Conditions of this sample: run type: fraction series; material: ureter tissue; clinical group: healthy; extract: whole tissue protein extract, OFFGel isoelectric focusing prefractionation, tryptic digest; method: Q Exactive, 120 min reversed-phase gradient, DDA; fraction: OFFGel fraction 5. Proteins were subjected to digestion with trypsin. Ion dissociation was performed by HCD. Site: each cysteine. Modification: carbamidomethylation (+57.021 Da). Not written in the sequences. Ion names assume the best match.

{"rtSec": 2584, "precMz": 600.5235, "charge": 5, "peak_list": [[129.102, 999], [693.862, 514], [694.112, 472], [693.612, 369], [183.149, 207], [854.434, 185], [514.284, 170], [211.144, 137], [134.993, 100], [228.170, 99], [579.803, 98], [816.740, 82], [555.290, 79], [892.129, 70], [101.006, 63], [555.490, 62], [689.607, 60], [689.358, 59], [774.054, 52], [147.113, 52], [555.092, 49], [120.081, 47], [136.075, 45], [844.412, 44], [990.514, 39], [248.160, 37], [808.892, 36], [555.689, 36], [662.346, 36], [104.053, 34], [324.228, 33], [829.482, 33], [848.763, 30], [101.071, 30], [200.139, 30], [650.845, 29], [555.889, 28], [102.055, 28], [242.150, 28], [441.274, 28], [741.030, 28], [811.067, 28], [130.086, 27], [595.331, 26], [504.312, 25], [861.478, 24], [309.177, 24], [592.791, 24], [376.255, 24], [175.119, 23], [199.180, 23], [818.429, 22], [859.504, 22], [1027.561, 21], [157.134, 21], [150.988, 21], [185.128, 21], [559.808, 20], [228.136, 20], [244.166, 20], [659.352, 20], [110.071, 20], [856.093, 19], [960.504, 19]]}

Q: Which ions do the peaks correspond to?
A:
147.11	y1 +K
248.16	y2 +T
376.26	y3 +K
504.31	y4 +Q
990.51	y8
559.81	y9^2+ +K
595.33	y10^2+ +A
659.35	y11^2+ +Q
741.03	y18^3+
774.05	y19^3+ +V
816.74	y20^3+ +Q
854.43	y21^3+ +L
892.13	y22^3+ +L
555.09	y23^5+ +P
228.17	b2 +VK
129.10	y1-H2O
130.09	y1-NH3
650.85	y11-NH3^2+
211.14	b2-NH3
101.07	immonium Q
102.06	immonium E
104.05	immonium M
555.29	y23^5+ 13C
555.49	y23^5+ 13C2
555.69	y23^5+ 13C3

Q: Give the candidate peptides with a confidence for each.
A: {"VKPLLQVTRQEEEMQAKEDELQKTK": "near certain"}